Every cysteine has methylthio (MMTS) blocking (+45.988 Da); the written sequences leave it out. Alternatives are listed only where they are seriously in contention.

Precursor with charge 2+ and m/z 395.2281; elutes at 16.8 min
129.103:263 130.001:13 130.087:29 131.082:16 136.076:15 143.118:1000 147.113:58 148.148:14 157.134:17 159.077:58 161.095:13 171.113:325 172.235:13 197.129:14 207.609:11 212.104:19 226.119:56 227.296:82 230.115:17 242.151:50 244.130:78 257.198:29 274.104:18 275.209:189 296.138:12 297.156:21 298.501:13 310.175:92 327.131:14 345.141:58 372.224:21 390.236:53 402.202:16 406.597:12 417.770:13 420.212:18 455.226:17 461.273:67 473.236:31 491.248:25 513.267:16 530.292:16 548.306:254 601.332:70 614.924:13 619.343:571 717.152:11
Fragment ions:
- y1 +K, 147.113
- y2 +K, 275.209
- y3 +D, 390.236
- y4 +A, 461.273
- y5 +S, 548.306
- y6 +A, 619.343
- y6^2+, 310.175
- b2 +GL, 171.113
- b3 +A, 242.151
- y1-H2O, 129.103
- y1-NH3, 130.087
- y2-H2O, 257.198
- y3-H2O, 372.224
- y5-H2O, 530.292
- y6-H2O, 601.332
- a2, 143.118
- int(AS-CO), 131.082
- int(AS), 159.077
- int(ASA-H2O), 212.104
- int(ASA), 230.115
- int(DK), 244.130
- int(SAD), 274.104
- int(ASAD), 345.141
- int(SADK), 402.202
Rank 1: GLASADKK (prob. 0.99)
Molecular formula: C33H60N10O12
Calculated monoisotopic mass: 788.4392 Da
Error: +3.1 ppm
Share of listed intensity explained: 88%
Backbone bonds with an ion: 6 of 7
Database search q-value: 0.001
Stretches of unproven order: G1-L2

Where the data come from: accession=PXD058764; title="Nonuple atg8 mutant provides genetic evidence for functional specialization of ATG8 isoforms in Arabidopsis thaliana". The sample analysed here came from Arabidopsis thaliana. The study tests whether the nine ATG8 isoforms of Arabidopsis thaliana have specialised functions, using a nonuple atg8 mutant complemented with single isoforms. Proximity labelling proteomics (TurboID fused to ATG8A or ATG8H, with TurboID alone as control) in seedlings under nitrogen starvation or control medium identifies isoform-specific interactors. Experimental condition: strain: Col-0; material: seedlings, 7-day-old; extract: streptavidin pull-down of biotinylated proteins, on-bead trypsin digest. Cleavage enzyme: trypsin. The fragmentation method was HCD, and the measurements were made on Orbitrap Exploris 480.